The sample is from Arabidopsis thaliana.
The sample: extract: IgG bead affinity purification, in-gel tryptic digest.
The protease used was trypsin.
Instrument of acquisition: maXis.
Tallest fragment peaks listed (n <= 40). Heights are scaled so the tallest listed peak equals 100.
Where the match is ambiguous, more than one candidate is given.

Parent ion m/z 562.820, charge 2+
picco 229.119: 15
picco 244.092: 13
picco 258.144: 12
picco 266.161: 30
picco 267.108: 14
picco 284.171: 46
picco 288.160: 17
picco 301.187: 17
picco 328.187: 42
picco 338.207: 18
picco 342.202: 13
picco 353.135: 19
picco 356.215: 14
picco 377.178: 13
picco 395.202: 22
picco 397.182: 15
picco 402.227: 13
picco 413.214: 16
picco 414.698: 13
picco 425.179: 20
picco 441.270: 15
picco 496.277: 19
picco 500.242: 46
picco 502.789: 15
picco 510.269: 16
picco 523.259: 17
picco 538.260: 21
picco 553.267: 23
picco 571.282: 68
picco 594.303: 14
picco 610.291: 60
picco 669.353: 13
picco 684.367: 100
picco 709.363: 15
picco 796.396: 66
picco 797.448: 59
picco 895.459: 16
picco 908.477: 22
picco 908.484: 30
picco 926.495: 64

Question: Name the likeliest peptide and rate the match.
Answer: VVEILASEHK [near certain]

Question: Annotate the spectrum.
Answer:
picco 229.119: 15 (internal VE)
picco 244.092: 13 (unknown)
picco 258.144: 12 (unknown)
picco 266.161: 30 (y2-H2O)
picco 267.108: 14 (internal EH)
picco 284.171: 46 (y2)
picco 288.160: 17 (unknown)
picco 301.187: 17 (unknown)
picco 328.187: 42 (b3)
picco 338.207: 18 (internal EIL-H2O)
picco 342.202: 13 (internal VEI)
picco 353.135: 19 (unknown)
picco 356.215: 14 (internal EIL)
picco 377.178: 13 (unknown)
picco 395.202: 22 (y3-H2O)
picco 397.182: 15 (unknown)
picco 402.227: 13 (unknown)
picco 413.214: 16 (y3)
picco 414.698: 13 (unknown)
picco 425.179: 20 (internal ASEH)
picco 441.270: 15 (b4)
picco 496.277: 19 (unknown)
picco 500.242: 46 (y4)
picco 502.789: 15 (unknown)
picco 510.269: 16 (unknown)
picco 523.259: 17 (unknown)
picco 538.260: 21 (unknown)
picco 553.267: 23 (y5-H2O)
picco 571.282: 68 (y5)
picco 594.303: 14 (unknown)
picco 610.291: 60 (unknown)
picco 669.353: 13 (unknown)
picco 684.367: 100 (y6)
picco 709.363: 15 (unknown)
picco 796.396: 66 (unknown)
picco 797.448: 59 (y7)
picco 895.459: 16 (unknown)
picco 908.477: 22 (unknown)
picco 908.484: 30 (y8-H2O)
picco 926.495: 64 (y8)
Looks chimeric with: EPVSVSGGYAR, charge 2, m/z 561.28; its peaks: y5 523.259 | y6 610.291 | y7 709.363 | y8 796.396 | y9 895.459